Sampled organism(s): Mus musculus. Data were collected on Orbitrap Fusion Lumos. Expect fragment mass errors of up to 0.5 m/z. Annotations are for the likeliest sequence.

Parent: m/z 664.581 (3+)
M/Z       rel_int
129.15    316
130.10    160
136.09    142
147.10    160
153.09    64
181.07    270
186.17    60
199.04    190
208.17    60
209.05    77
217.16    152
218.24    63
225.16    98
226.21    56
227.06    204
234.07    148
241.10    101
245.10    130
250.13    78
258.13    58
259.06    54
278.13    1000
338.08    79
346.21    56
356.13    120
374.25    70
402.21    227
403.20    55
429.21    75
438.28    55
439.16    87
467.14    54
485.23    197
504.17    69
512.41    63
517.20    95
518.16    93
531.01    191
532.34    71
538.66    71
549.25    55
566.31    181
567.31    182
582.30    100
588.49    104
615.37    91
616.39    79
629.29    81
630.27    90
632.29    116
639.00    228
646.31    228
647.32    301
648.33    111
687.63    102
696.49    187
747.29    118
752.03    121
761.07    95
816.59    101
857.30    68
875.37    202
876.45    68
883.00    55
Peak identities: y1-H2O 129.15, y1 147.10, a2 217.16, b2-H2O 227.06, b2 245.10, a3 346.21, b3-H2O 356.13, y4-H3PO4 402.21, y4-H3PO4 isotope 403.20, y3 429.21, y8-H3PO4²⁺ 438.28, b4-H2O 485.23, y5-H3PO4 517.20, y10-H3PO4²⁺ 531.01, y11-H3PO4²⁺ 588.49, y5 615.37, y12-H3PO4²⁺ 639.00, y12²⁺ 687.63, y13-H3PO4²⁺ 696.49, y14-H3PO4²⁺ 761.07, y8-H3PO4 875.37, y8-H3PO4 isotope 876.45, y16-H3PO4²⁺ 883.00
ID: EDEEDTDGKKDDDAS(ph)DK
Reliability: almost certain, 99%
Chemical formula: C73H115N20O43P
Monoisotopic mass: 1990.7164 Da
Explained intensity: 38%
Backbone bonds with an ion: 5 of 16
From protein: 17S U2 SnRNP complex component HTATSF1 (Htatsf1, Q8BGC0)
Residues: 683-699
Protein's organism: Mus musculus